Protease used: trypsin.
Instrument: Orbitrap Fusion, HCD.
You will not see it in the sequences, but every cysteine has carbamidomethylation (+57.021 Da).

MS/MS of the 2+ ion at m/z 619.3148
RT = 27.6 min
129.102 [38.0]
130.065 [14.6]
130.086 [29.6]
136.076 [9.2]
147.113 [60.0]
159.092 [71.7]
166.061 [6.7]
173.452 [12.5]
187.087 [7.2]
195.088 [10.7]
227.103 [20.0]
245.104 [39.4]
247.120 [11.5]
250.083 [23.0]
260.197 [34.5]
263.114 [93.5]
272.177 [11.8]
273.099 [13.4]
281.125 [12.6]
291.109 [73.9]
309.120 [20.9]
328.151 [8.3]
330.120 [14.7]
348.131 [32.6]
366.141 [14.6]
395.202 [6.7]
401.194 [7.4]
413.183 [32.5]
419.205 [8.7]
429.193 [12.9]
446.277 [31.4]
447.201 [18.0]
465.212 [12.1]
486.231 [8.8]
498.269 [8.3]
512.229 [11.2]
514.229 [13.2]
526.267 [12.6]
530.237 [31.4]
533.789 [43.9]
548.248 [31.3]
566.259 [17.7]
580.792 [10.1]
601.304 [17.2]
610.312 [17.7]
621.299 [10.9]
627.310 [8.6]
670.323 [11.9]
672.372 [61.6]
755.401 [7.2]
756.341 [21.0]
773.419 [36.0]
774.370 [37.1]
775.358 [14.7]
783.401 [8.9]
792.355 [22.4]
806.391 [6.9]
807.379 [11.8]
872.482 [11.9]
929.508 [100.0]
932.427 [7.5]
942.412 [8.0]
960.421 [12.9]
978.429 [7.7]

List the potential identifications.
(ac)-EHGVTPEWIK (confidence 0.85)

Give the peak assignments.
{"129.102": "y1-H2O", "130.086": "y1-NH3", "147.113": "y1", "159.092": "immonium W", "195.088": "int HG", "227.103": "int PE", "260.197": "y2", "281.125": "a2", "291.109": "b2-H2O", "309.120": "b2", "328.151": "int TPE", "348.131": "b3-H2O", "366.141": "b3", "395.202": "int HGVT", "413.183": "int PEW", "446.277": "y3", "447.201": "b4-H2O", "465.212": "b4", "514.229": "int TPEW", "526.267": "int PEWI", "533.789": "y9++", "548.248": "b5-H2O", "566.259": "b5", "610.312": "precursor-H2O++", "672.372": "y5", "755.401": "y6-H2O", "773.419": "y6", "792.355": "b7", "872.482": "y7", "929.508": "y8", "960.421": "b8-H2O", "978.429": "b8"}

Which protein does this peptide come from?
Acetyl-CoA C-acetyltransferase (atoB, D5RE94), residues 334 to 343.

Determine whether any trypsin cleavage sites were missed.
No missed cleavages.

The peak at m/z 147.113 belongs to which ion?
Assignment for m/z 147.113: y1, i.e. the last residue (K), charge 1+.

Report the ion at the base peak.
The signal at m/z 929.508 corresponds to y8, namely the last 8 residues (GVTPEWIK), charge 1+.